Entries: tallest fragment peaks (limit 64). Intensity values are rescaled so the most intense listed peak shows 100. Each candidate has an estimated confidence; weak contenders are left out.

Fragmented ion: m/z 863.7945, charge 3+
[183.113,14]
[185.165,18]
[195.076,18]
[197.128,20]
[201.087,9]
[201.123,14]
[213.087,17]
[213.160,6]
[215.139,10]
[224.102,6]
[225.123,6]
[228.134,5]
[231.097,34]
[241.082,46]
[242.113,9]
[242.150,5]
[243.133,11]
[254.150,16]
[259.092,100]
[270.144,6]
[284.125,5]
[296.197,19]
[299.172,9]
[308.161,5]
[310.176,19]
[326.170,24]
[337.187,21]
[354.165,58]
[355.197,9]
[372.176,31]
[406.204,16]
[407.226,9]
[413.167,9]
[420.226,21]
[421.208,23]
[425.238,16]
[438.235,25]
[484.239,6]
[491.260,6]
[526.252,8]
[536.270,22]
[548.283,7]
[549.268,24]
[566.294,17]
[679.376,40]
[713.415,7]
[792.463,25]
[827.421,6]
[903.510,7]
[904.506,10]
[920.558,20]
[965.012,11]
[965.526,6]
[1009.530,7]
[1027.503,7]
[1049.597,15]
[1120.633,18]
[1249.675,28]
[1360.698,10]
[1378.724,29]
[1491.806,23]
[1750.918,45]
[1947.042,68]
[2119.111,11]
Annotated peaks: 310.176 y2, 438.235 y3, 566.294 y4, 679.376 y5, 792.463 y6, 920.558 y7, 1049.597 y8, 1120.633 y9, 1249.675 y10, 1378.724 y11, 1491.806 y12, 1750.918 y15, 1947.042 y17, 1009.530 y18^2+, 2119.111 y19, 259.092 b2, 372.176 b3, 420.226 y3-H2O, 421.208 y3-NH3, 548.283 y4-H2O, 549.268 y4-NH3, 1360.698 y11-H2O, 965.012 y17-H2O^2+, 241.082 b2-H2O, 354.165 b3-H2O, 231.097 a2, 183.113 int(VT-H2O), 185.165 int(LV-CO), 197.128 int(PV), 201.087 int(EA), 201.123 int(VT), 213.160 int(LV), 215.139 int(TL), 225.123 int(EL-H2O), 242.150 int(LQ), 243.133 int(EL), 254.150 int(PVG), 270.144 int(TAP), 355.197 int(PVGT)
Candidate: EELVTAPVGTTLEEAEKILQQYK
Assignment confidence: secure
Alternatives: none close
PTMs: none; Elemental formula: C115H189N27O40; Theoretical neutral mass: 2588.3585 Da; Mass error: +1.2 ppm; Bond coverage: 17 of 22; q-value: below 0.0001; From protein: Inosine-5'-monophosphate dehydrogenase (guaB, A0A0B6AHX8); Species: Priestia megaterium; Neutral mass: 2588.362 Da; Order not shown by the fragments: P7-V8, G9-T11, Y22-K23

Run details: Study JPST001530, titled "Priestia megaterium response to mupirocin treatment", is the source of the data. The sample was sourced from Priestia megaterium NBRC 15308 = ATCC 14581. Sample conditions: strain: NBRC 15308 (ATCC 14581). enzyme=trypsin. Instrument | Q Exactive.